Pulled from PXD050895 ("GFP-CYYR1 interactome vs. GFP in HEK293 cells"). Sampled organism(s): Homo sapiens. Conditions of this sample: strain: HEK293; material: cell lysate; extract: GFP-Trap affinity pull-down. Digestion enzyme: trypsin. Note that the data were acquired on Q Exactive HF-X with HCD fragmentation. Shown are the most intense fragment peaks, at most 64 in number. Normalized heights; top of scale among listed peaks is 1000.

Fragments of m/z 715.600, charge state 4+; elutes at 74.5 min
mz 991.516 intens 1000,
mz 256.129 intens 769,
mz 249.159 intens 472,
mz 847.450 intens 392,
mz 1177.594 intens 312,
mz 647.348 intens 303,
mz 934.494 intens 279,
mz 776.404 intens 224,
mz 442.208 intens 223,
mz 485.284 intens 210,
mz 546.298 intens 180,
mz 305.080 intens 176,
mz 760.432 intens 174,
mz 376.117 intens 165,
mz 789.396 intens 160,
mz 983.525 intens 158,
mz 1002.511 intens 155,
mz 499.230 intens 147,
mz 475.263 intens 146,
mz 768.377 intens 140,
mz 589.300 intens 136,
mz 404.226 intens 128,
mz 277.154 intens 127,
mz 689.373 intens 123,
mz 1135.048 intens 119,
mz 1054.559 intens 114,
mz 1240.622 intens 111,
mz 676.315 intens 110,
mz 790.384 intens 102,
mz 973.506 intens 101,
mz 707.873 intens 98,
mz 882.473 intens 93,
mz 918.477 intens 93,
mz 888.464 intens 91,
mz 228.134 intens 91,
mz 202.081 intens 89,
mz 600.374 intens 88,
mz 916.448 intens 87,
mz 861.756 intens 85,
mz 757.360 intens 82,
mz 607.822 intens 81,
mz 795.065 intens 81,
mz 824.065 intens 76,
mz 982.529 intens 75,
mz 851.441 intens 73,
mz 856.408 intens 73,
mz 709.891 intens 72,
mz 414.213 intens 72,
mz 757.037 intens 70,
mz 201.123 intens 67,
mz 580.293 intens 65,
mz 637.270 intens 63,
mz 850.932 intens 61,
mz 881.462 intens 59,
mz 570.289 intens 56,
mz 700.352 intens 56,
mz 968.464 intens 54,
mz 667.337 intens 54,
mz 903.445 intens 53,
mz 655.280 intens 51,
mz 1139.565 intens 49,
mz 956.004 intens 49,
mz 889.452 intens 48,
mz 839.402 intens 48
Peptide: LYNSIGNYEKVFEYHNVLSNWNR - good
Modifications: none | Elemental formula: C131H187N35O38 | Explained intensity: 17% | Backbone bonds with an ion: 9 of 22 | From protein: Amyloid protein-binding protein 2 (APPBP2, Q92624) | Residues: 523-545 | Taxon: Homo sapiens
Ions assigned: a2+ (249.159), b2+ (277.154), y9++ (570.289), y5+ (676.315), y18+++ (757.037), y6+ (789.396), y13++ (839.402), y21+++ (861.756), y7+ (888.464), y14++ (903.445), y8+ (1002.511), y18++ (1135.048), y9+ (1139.565)